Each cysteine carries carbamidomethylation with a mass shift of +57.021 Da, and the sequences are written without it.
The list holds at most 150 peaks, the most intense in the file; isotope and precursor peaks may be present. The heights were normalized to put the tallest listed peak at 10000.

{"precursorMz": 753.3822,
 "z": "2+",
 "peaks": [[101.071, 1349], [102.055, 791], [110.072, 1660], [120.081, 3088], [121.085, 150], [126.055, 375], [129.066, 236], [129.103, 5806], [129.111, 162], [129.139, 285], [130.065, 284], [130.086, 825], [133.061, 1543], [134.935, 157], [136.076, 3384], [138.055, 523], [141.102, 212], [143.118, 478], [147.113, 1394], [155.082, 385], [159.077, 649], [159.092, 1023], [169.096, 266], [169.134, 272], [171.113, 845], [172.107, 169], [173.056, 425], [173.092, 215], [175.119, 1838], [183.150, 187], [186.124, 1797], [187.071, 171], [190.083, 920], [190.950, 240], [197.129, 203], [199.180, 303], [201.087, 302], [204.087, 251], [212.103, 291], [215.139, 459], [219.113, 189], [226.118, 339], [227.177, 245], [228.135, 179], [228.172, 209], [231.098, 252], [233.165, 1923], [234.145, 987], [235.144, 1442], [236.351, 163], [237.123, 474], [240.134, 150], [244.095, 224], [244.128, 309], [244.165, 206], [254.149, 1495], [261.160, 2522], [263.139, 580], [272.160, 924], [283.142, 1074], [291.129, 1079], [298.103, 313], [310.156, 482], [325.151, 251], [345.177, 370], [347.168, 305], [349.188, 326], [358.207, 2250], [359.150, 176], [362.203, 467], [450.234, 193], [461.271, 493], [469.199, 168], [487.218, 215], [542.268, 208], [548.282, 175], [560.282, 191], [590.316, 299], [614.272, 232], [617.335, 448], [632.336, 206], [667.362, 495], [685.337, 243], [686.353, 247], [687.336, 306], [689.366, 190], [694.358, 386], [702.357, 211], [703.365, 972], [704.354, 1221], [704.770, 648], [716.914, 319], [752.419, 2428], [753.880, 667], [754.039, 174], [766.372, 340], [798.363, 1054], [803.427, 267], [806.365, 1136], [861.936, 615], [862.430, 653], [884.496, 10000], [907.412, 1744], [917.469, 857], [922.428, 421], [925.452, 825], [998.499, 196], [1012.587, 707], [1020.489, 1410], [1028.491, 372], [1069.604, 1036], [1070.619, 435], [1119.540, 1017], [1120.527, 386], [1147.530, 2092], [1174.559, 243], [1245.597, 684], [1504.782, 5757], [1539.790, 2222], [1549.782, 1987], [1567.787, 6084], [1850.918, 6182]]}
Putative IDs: {"LFAEQNVNEVQSK": "99%"}
Mods: none
Molecular formula: C65H104N18O23
Mass error: -1.5 ppm
Share of listed intensity explained: 21%
Bond coverage: 10 of 12
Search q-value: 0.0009
Protein: Zinc finger, MYND-type containing 10 (Tb11.01.0320, Q384J6)
Position in protein: 146-158
Organism: Trypanosoma brucei
Fragment assignments:
imm. Q	101.071
imm. E	102.055
imm. F	120.081
imm. F iso1	121.085
y1-H2O	129.103
y1-NH3	130.086
y1	147.113
a2	233.165
y2	234.145
b2	261.160
y3-NH3	345.177
y3	362.203
y8-H2O++	450.234
y4	461.271
y5	590.316
y6-H2O	686.353
y6-NH3	687.336
y6	704.354
y7	803.427
y8	917.469
y10	1174.559
y11	1245.597

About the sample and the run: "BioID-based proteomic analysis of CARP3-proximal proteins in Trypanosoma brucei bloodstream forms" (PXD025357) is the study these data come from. The biological source of the sample is Trypanosoma brucei. Conditions of this sample: material: cells; time: bloodstream form. Protein cleavage by trypsin. The mass spectrometer was Q Exactive. Peaks come from MaxQuant's processed lists, in which most multiply charged fragments are given as 1+.